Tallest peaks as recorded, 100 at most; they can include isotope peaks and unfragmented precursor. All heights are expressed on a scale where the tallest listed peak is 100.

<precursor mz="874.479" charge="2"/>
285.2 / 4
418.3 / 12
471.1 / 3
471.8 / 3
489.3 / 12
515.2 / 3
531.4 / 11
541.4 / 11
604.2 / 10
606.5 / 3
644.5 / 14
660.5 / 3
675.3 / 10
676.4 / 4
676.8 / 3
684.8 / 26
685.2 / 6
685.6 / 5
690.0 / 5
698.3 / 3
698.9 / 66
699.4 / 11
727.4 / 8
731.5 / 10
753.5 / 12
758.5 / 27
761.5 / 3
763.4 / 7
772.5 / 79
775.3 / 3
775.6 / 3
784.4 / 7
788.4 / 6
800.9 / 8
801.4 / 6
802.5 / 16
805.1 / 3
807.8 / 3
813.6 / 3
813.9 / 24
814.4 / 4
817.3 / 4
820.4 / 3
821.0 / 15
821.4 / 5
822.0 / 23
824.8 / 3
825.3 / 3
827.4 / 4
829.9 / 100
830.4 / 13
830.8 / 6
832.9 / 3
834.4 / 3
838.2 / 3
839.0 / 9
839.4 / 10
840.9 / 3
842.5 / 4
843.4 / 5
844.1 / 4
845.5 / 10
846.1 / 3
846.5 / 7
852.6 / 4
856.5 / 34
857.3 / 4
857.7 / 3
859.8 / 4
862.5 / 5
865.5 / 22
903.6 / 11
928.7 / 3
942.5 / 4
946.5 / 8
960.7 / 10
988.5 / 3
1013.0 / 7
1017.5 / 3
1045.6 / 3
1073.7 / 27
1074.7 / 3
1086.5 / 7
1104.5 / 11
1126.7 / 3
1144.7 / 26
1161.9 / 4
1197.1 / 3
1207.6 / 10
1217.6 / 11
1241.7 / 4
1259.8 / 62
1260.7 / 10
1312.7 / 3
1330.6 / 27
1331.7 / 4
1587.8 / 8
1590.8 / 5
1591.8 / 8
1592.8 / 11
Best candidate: [TMTpro]-ILLSATGLADHFDA
Estimated confidence: 0.99
Lower-ranked matches: none found
Chemical formula: C73[13C]7H127N17[15N]2O24
Monoisotopic mass: 1746.9477 Da
Share of listed intensity explained: 57%
Cleavages seen: 13 of 13
Order not fixed by the main ion series: none
Interpreted peaks: 829.9 is b13++ | 772.5 is b12++ | 698.9 is b11++ | 1259.8 is b10 | 1073.7 is b8 | 1330.6 is y13 | 1144.7 is b9 | 865.5 is precursor-H2O++ | 802.5 is b5 | 644.5 is b3 | 418.3 is b1 | 489.3 is y4 | 1217.6 is y12 | 1104.5 is y11 | 903.6 is b6 | 531.4 is b2 | 731.5 is b4 | 675.3 is y6 | 604.2 is y5 | 845.5 is y8 | 960.7 is b7 | 1260.7 is b10 13C | 946.5 is y9 | 1086.5 is y11-H2O | 788.4 is y7 | 1241.7 is b10-H2O | 827.4 is y8-H2O | 676.4 is y6 13C | 1331.7 is y13 13C | 471.1 is y4-H2O | 1126.7 is b9-H2O | 1017.5 is y10 | 1074.7 is b8 13C | 1312.7 is y13-H2O

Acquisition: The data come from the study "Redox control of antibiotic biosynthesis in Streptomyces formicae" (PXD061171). Species of origin: Streptomyces formicae. Protease: trypsin. The measurements used Orbitrap Eclipse as the mass spectrometer and CID for fragmentation. The fragment scans are low resolution (about ±0.5 m/z).